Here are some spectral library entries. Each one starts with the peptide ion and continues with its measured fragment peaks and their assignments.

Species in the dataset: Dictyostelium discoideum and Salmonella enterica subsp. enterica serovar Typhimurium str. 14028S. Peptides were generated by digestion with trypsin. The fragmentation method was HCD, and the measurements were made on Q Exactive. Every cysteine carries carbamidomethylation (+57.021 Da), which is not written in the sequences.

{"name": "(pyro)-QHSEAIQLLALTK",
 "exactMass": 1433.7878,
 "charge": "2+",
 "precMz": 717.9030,
 "peaks": [[1187.696,15],[1186.709,24,"y11"],[1099.660,6,"y10"],[1074.539,11,"b10"],[1004.517,4],[970.613,19,"y9"],[944.541,7],[899.585,28,"y8"],[890.428,24,"b8"],[873.504,10],[787.502,5],[786.509,31,"y7"],[777.349,27,"b7"],[769.476,16,"y7-17"],[709.378,12,"p-17^2+"],[708.889,7,"p-18^2+"],[700.377,6],[658.442,19,"y6"],[649.291,23,"b6"],[621.295,11,"a6"],[560.310,6],[545.363,15,"y5"],[539.351,6],[536.208,69,"b5"],[518.195,19,"b5-18"],[502.259,5,"b9^2+"],[465.171,54,"b4"],[447.158,27,"b4-18"],[432.280,30,"y4"],[426.268,11,"int AIQL"],[369.174,19],[361.242,20,"y3"],[336.128,43,"b3"],[318.117,7,"b3-18"],[298.138,13],[277.153,4],[249.158,6],[249.097,100,"b2"],[248.160,45,"y2"],[242.149,11,"int IQ"],[233.163,6],[230.148,6,"y2-18"],[221.102,45,"a2"],[215.138,6,"int LT"],[201.121,6],[200.139,6],[199.181,4],[199.070,4],[197.128,4,"int LT-18"],[185.128,6,"int AI"],[183.149,4],[175.118,14],[173.128,5],[159.091,10],[159.076,6],[157.133,5,"int AI-28"],[147.112,29,"y1"],[143.117,17],[136.075,37],[130.086,14,"y1-17"],[129.102,28,"y1-18"],[120.081,37],[110.071,16,"imm. H"],[101.071,7,"imm. Q"]]}
Confidence: 99%

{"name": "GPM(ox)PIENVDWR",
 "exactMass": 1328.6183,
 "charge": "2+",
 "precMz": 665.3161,
 "peaks": [[1175.541,5,"y9"],[1112.550,2],[1111.530,7],[1028.512,100,"y8"],[1011.482,2,"y8-17"],[988.451,2],[932.459,1],[931.443,5],[905.434,9,"b9-64"],[818.377,13,"y6"],[800.355,2,"y6-18"],[751.363,2],[698.612,1],[689.331,13,"y5"],[668.318,4,"int PIENVD"],[633.315,14,"p-64^2+"],[618.277,1],[575.289,2,"y4"],[556.280,2],[514.758,6,"y8^2+"],[476.221,2,"y3"],[423.241,2],[361.197,60,"y2"],[356.141,5],[355.139,2],[352.202,2],[328.145,1],[327.141,1],[315.171,6],[314.168,5],[302.116,16,"b3"],[284.104,4,"b3-18"],[245.095,5,"int PM(ox)"],[244.091,2,"int EN"],[243.133,2,"int IE"],[242.185,2],[238.118,13,"b3-64"],[236.104,1],[211.143,2,"int PI"],[210.024,2],[204.134,5],[199.180,1],[187.107,1],[186.122,1],[183.149,5,"int PI-28"],[178.052,5],[175.119,7,"y1"],[157.133,1],[155.081,9,"b2"],[154.097,2],[147.112,5],[143.118,2],[136.075,8],[130.086,2],[129.102,7],[127.086,14,"a2"],[120.080,4],[120.047,5],[114.392,1],[114.385,1],[114.281,3],[114.273,2],[110.071,2],[101.071,1]]}
Confidence: 99%

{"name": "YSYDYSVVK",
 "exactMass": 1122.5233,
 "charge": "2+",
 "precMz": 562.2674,
 "peaks": [[960.464,16,"y8"],[873.430,17,"y7"],[831.413,4],[830.450,2],[730.370,2],[710.370,13,"y6"],[617.287,2],[610.245,2],[598.213,1],[595.342,10,"y5"],[529.188,2,"b4"],[516.239,3],[511.180,3,"b4-18"],[465.194,2,"int DYSV"],[447.186,7],[432.280,5,"y4"],[366.127,5,"int SYD"],[350.171,1,"int YSV"],[348.118,3,"int SYD-18"],[345.249,4,"y3"],[332.160,2,"int YSV-18"],[279.096,4,"int YD"],[264.133,5],[260.112,2],[251.101,12,"b2"],[247.155,2],[246.180,8,"y2"],[233.091,4,"b2-18"],[223.107,31,"a2"],[215.138,2],[205.096,1],[188.072,1],[187.143,1],[187.107,1,"int SV"],[185.164,4],[178.086,11],[175.118,3],[175.087,1],[147.112,10,"y1"],[136.075,100,"imm. Y"],[130.086,5,"y1-17"],[129.102,8,"y1-18"],[120.080,6],[119.049,5],[117.066,2],[110.071,1]]}
Confidence: 99%

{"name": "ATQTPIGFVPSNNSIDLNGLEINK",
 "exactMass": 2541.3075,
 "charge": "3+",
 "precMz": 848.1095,
 "peaks": [[2371.977,13],[1724.568,16],[1215.646,15,"y11"],[1128.622,16,"y10"],[1016.526,17],[1015.543,100,"y9"],[915.485,18,"b9"],[900.497,49,"y8"],[897.466,17,"b9-18"],[868.971,12],[827.371,14],[816.428,22,"b8"],[814.417,52,"y15^2+"],[798.406,19,"b8-18"],[787.420,48,"y7"],[728.312,18],[673.387,41,"y6"],[616.355,12,"y5"],[514.301,23,"int PIGFV"],[511.784,13],[503.281,22,"y4"],[500.204,13],[497.872,10],[482.197,18],[418.201,11],[415.233,20,"int PIGF"],[413.176,17,"int PSNN"],[402.197,24,"b4"],[400.218,59],[400.172,11],[385.188,10],[374.235,32,"y3"],[318.189,10],[301.151,18,"b3"],[283.141,20,"b3-18"],[282.350,11],[261.155,62,"y2"],[254.149,13],[231.630,11],[230.113,40,"int TQ"],[226.119,14],[212.103,16,"int TQ-18"],[204.098,14],[178.052,11],[171.112,10,"int IG"],[147.112,41,"y1"],[143.117,13,"int IG-28"],[136.075,13],[130.086,10,"y1-17"],[129.102,23,"y1-18"],[129.064,10],[120.081,43,"imm. F"],[101.071,18,"imm. Q"]]}
Confidence: 99%

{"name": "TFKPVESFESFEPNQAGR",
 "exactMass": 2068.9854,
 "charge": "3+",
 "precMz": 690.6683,
 "peaks": [[1152.537,2,"b10"],[1134.536,8,"y10"],[1103.568,2],[1065.517,2,"b9"],[1005.469,14,"y9"],[973.429,2],[936.469,6,"b8"],[918.444,14,"y8"],[904.462,2],[902.500,2],[887.403,5],[886.397,2],[882.417,2],[879.403,2],[789.405,6,"b7"],[777.352,2],[771.372,22,"y7"],[758.325,2],[753.356,7,"y7-18"],[702.383,2,"b6"],[673.310,2],[644.327,2],[642.330,100,"y6"],[625.300,5,"y6-17"],[545.275,7,"y5"],[541.290,2],[533.260,1,"b9^2+"],[433.167,2],[431.236,4,"y4"],[364.147,5,"int ESF"],[346.139,3,"int ESF-18"],[340.160,4,"int PNQ"],[326.170,6,"int PVE"],[323.134,1],[321.669,23,"y6^2+"],[313.155,4,"y6-17^2+"],[303.176,5,"y3"],[277.116,8,"int FE"],[276.171,2,"int FK"],[249.158,2],[249.123,8,"b2"],[235.107,10,"int SF"],[232.140,6,"y2"],[221.128,14,"a2"],[212.102,4,"int PN"],[207.112,15,"int SF-28"],[201.123,6],[199.071,2],[197.128,2,"int PV"],[185.093,2],[175.119,5,"y1"],[175.086,2],[173.128,7],[169.133,6,"int PV-28"],[159.091,2],[147.112,6],[143.117,2],[141.066,2],[136.076,9],[130.086,2],[129.102,34],[120.081,61,"imm. F"],[102.055,9,"imm. E"],[101.071,2,"imm. Q"]]}
Confidence: 99%